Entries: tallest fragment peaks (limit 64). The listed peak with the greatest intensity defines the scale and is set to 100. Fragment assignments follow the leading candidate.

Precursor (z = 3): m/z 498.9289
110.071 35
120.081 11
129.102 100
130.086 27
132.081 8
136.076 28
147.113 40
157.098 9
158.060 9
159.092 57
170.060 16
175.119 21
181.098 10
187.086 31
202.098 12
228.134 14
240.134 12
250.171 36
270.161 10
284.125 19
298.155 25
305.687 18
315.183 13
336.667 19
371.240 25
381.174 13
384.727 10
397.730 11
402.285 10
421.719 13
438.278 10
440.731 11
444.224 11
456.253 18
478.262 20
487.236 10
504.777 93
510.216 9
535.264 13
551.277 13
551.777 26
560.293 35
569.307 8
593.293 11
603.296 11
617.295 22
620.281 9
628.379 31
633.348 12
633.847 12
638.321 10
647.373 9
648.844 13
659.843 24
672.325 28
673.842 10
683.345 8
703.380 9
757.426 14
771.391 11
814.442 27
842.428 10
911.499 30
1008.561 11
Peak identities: {"y1": 147.113, "y3": 402.285, "y4(2+)": 250.171, "y5": 628.379, "y6": 757.426, "y7": 814.442, "y8": 911.499, "y8(2+)": 456.253, "y9": 1008.561, "y9(2+)": 504.777, "y10(2+)": 569.307, "y11(2+)": 633.348, "b3": 487.236, "y1-18": 129.102, "y1-17": 130.086, "y5-18(2+)": 305.687, "y10-18(2+)": 560.293, "a1": 202.098, "int PGE": 284.125, "immonium W": 159.092, "y11(2+) 13C": 633.847}
Peptide: [+43.0058]-WKEPPGEEPVRK (high, 99%)
Chemical formula: C67H103N19O20; Explained intensity: 49%; Taxon: Homo sapiens; Precursor neutral mass: 1493.765 Da; Residues whose order the peaks leave open: V10-R11

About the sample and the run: Organism: Homo sapiens. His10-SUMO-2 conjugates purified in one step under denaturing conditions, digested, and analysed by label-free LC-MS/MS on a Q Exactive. Recorded for this sample: strain: U2OS; treatment: hydroxyurea; time: 2 h; extract: His10-SUMO-2 conjugate purification (denaturing). Proteolysis was carried out with trypsin. Precursors were fragmented using HCD.